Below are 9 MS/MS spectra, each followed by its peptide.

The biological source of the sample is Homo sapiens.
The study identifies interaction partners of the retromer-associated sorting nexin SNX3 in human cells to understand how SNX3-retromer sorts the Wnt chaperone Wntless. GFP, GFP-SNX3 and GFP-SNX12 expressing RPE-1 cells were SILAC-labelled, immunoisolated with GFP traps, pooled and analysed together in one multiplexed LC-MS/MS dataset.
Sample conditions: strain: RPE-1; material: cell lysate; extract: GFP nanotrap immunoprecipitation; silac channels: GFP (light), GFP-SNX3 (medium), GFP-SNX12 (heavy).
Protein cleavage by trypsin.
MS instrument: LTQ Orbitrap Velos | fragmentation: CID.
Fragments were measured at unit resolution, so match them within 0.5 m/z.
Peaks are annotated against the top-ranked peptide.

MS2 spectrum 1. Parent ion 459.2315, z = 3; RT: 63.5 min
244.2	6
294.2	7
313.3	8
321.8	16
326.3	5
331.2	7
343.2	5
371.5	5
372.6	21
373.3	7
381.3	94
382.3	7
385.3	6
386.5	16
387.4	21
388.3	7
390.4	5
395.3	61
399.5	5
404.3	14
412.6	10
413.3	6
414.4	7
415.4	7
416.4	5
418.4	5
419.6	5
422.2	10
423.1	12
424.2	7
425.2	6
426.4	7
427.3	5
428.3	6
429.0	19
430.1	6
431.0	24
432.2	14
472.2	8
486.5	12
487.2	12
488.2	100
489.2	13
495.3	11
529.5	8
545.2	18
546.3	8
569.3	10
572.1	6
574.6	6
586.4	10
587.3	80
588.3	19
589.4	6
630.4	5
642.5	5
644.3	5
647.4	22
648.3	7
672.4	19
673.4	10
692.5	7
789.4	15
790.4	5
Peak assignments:
y4 488.2
y5 587.3
y5^2 294.2
b4 545.2
b5^2 321.8
b6 789.4
b6^2 395.3
b8^2 495.3
y4 isotope 489.2
b4 isotope 546.3
y5 isotope 588.3
b6 isotope 790.4
Sequence: M(+15.99)K(+8.01)FNPFVTSDR(+10.01)
Reliability: 99%
Competing matches: nothing close

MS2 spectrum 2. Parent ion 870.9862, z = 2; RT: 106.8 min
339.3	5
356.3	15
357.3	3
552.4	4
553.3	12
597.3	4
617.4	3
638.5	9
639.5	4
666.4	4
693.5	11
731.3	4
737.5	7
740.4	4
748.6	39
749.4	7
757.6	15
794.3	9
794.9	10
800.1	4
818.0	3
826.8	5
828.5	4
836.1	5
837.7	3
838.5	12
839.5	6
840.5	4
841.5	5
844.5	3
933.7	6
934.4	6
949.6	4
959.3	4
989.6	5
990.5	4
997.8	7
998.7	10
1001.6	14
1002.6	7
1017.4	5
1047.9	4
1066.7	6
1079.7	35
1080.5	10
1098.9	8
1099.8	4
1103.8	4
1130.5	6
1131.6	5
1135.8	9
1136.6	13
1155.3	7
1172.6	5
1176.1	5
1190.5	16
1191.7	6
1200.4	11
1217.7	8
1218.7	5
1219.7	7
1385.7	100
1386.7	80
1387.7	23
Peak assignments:
y6 638.5
y7 737.5
y8 838.5
y9 1001.6
y10 1130.5
y11 1217.7
y13 1385.7
y13^2 693.5
y14^2 757.6
b3 356.3
b7 740.4
b11 1190.5
y14-H2O^2 748.6
b11-H2O 1172.6
b3 isotope 357.3
y6 isotope 639.5
y8 isotope 839.5
y9 isotope 1002.6
y11 isotope 1218.7
y13 isotope 1386.7
Sequence: NLQPASEYTVSLVAIK(+8.01)
Reliability: 99%
Competing matches: nothing close

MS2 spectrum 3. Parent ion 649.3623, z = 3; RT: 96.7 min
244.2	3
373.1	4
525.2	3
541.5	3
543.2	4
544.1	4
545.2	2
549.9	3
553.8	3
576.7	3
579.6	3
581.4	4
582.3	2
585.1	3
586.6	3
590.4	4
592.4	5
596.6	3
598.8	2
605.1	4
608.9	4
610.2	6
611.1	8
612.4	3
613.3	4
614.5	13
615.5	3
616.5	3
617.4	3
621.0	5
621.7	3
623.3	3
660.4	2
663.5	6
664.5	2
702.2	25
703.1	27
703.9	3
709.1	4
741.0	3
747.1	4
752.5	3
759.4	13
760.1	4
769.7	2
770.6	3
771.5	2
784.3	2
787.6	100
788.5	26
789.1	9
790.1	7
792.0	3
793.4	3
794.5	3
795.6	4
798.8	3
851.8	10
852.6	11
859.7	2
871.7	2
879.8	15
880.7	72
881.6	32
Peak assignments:
y6 663.5
y13^2 702.2
y14^2 759.4
y15^2 787.6
y16^2 851.8
y17^2 880.7
b3 244.2
b4 373.1
b6 543.2
y6 isotope 664.5
Sequence: DAGEGLLAVQITDPEGK(+4.03)PK(+4.03)
Reliability: 90%
Competing matches: nothing close

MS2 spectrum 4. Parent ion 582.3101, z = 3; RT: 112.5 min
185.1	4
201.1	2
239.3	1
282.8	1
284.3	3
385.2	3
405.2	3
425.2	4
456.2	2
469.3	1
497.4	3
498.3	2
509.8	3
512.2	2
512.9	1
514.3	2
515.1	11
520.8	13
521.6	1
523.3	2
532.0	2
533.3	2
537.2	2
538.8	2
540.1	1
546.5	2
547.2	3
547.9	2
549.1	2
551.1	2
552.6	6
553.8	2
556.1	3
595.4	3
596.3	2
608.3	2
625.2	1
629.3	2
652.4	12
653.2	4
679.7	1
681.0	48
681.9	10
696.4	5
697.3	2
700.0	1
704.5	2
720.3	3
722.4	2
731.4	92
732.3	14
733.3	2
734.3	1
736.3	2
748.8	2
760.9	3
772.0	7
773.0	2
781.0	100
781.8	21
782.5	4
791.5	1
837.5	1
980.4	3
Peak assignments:
y10^2 652.4
y11^2 681.0
y12^2 731.4
y13^3 520.8
b3 284.3
b4 385.2
y12-H2O^2 722.4
y13-H2O^3 515.1
y13^2 or b14^2 781.0
Sequence: ALVTGYFMQVAHLER(+10.01)
Reliability: 99%
Competing matches: nothing close

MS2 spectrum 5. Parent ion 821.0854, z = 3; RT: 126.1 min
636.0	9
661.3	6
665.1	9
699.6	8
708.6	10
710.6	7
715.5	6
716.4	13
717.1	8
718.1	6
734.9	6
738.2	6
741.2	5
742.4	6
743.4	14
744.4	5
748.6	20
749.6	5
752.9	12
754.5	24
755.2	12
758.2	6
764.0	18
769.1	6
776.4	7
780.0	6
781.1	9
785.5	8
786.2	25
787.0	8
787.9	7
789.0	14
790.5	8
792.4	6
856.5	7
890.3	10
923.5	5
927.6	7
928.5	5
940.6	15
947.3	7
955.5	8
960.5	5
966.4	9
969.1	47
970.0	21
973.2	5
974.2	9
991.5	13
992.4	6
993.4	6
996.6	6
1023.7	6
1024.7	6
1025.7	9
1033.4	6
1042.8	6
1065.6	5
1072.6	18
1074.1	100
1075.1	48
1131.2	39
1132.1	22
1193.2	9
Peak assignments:
y5 661.3
y6 776.4
y7 890.3
y8 991.5
y13^2 789.0
y16^2 940.6
y17^2 969.1
y18^2 1025.7
y19^2 1074.1
y19^3 716.4
y20^2 1131.2
y20^3 754.5
b8 or b15^2 786.2
y8 isotope 992.4
Sequence: SINPLGGFVHYGEVTNDFVM(+15.99)LK(+8.01)
Reliability: 99%
Competing matches: nothing close

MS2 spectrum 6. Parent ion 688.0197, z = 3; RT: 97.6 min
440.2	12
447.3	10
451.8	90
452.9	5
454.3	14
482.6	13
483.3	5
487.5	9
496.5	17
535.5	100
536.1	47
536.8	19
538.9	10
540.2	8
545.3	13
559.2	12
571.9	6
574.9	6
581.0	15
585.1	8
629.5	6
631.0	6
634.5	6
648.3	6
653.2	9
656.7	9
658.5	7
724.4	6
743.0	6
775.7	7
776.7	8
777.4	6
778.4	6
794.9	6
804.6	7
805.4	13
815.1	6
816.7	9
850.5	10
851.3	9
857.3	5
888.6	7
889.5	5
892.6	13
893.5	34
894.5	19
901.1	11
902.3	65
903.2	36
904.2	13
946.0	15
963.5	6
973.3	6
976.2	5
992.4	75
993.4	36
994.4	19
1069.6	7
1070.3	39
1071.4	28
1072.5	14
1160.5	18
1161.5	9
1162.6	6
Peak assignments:
y5 559.2
y7 805.4
y8 902.3
y8^2 451.8
y9 973.3
y10 1070.3
y10^2 535.5
y15^2 776.7
y19^2 963.5
b4 454.3
b8 778.4
b9 893.5
b9^2 447.3
b10 992.4
b11^2 545.3
b12 1160.5
b12^2 581.0
b13^2 629.5
b7-NH3 648.3
b9 isotope 894.5
y8 isotope 903.2
b10 isotope 993.4
y10 isotope 1071.4
b12 isotope 1161.5
Sequence: K(+8.01)GFIGPGIDVPAPDMSTGER(+10.01)
Reliability: 99%
Competing matches: nothing close

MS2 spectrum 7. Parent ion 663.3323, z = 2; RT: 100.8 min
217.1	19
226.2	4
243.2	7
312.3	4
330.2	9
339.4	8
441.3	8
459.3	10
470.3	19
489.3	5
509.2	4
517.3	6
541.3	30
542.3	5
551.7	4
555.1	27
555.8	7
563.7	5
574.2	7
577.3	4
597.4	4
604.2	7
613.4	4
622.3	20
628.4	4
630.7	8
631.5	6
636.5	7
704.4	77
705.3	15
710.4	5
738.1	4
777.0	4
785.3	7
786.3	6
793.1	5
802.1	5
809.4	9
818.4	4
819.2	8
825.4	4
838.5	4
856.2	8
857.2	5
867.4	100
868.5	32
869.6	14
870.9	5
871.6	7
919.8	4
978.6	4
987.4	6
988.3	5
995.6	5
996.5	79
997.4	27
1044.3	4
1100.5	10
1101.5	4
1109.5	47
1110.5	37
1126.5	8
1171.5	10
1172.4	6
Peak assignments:
y2 226.2
y4 470.3
y5 541.3
y6 704.4
y7 867.4
y8 996.5
y9 1109.5
b2 217.1
b3 330.2
b4 459.3
b5 622.3
b6 785.3
b8 987.4
b9 1100.5
b10 1171.5
y8-H2O 978.6
b3-H2O 312.3
b4-H2O 441.3
b5-H2O 604.2
y5 isotope 542.3
y6 isotope 705.3
y7 isotope 868.5
y8 isotope 997.4
b9 isotope 1101.5
y9 isotope 1110.5
b10 isotope 1172.4
Sequence: SEIEYYAMLAK(+8.01)
Reliability: 99%
Competing matches: nothing close

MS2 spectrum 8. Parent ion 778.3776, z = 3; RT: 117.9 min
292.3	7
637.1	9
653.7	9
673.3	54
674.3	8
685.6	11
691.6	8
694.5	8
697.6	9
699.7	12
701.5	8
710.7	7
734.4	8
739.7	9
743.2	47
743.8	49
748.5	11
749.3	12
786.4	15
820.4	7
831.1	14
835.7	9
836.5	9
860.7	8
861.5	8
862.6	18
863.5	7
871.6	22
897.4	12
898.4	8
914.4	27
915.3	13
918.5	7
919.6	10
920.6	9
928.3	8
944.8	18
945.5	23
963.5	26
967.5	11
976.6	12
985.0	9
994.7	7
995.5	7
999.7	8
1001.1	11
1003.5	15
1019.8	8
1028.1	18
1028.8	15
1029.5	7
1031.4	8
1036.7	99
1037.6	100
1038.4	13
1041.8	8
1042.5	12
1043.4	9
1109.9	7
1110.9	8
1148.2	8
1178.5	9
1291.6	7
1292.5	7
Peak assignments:
y6 673.3
y7 786.4
y8 914.4
y9 1042.5
y15^2 862.6
y17^2 963.5
y18^2 1036.7
y19^2 1110.9
b7 860.7
b10 1178.5
b11 1291.6
b12^2 710.7
b14^2 831.1
b16^2 945.5
b17^2 1003.5
b18^2 1031.4
y8-NH3 897.4
b12-H2O^2 701.5
y6 isotope 674.3
y8-NH3 isotope 898.4
y8 isotope 915.3
y9 isotope 1043.4
b11 isotope 1292.5
Sequence: IFFSDIHFGNIQQINDDGSR(+10.01)
Reliability: 99%
Competing matches: nothing close

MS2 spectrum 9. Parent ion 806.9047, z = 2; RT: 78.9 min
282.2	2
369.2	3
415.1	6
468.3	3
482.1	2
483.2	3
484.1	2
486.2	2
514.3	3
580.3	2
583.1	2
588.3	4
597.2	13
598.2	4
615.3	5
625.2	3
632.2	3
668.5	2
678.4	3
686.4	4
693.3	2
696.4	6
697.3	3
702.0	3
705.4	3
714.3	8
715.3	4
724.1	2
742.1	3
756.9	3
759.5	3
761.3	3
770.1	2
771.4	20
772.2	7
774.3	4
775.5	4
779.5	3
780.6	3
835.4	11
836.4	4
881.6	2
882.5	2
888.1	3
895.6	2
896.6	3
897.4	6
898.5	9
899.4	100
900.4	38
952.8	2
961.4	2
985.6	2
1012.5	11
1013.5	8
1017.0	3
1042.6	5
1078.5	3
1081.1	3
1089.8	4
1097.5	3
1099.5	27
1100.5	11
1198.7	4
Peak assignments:
y6 715.3
y8 899.4
y9 1012.5
y10 1099.5
y11 1198.7
b4 415.1
b5 514.3
b7 714.3
b9 898.5
b6-H2O 583.1
b7-H2O 696.4
a5 486.2
y8 isotope 900.4
y9 isotope 1013.5
y10 isotope 1100.5
Sequence: VEADVSLPSM(+15.99)QGDLK(+8.01)
Reliability: 99%
Competing matches: nothing close